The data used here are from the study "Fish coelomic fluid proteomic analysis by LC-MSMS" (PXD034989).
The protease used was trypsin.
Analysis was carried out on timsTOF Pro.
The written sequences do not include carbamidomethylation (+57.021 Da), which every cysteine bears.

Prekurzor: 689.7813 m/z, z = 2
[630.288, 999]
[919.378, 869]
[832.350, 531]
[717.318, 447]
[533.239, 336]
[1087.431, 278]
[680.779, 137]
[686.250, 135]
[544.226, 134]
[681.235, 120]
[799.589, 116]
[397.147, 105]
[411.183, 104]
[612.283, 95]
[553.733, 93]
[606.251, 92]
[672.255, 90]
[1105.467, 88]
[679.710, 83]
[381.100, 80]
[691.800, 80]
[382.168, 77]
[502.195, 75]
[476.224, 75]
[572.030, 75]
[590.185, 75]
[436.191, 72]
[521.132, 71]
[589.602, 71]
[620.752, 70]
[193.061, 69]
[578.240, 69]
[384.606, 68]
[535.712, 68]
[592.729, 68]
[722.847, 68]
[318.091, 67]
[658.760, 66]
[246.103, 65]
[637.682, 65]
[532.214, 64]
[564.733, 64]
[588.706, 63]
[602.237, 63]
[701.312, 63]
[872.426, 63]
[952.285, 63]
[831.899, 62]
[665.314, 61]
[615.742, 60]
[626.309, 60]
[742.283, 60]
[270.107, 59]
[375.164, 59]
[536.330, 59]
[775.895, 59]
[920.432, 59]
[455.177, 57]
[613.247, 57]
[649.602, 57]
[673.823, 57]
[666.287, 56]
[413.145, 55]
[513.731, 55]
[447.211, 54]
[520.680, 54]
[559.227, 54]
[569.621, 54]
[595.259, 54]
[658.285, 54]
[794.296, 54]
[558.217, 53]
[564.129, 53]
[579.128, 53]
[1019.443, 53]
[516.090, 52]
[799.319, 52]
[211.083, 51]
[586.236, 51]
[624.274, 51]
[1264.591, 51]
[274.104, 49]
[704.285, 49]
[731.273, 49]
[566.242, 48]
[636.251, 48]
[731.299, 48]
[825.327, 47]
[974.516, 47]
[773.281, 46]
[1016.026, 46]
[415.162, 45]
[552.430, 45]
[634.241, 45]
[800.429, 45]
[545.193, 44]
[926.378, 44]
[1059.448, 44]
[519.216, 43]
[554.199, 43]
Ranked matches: {"DGTWSDSPPECK": "firm"}
Modifications: only the fixed ones
Chemical formula: C57H83N15O23S
Error: -1.9 ppm
Cleavages seen: 7 of 11
Residues whose order the peaks leave open: D1-T3, E10-K12
Ion assignments:
274.104	b3
375.164	TWS internal
436.191	y3
533.239	y4
544.226	y9-H2O++
612.283	y5-H2O
630.288	y5
680.779	precursor-H2O++
717.318	y6
731.273	b7-H2O
832.350	y7
919.378	y8
1087.431	y9-H2O
1105.467	y9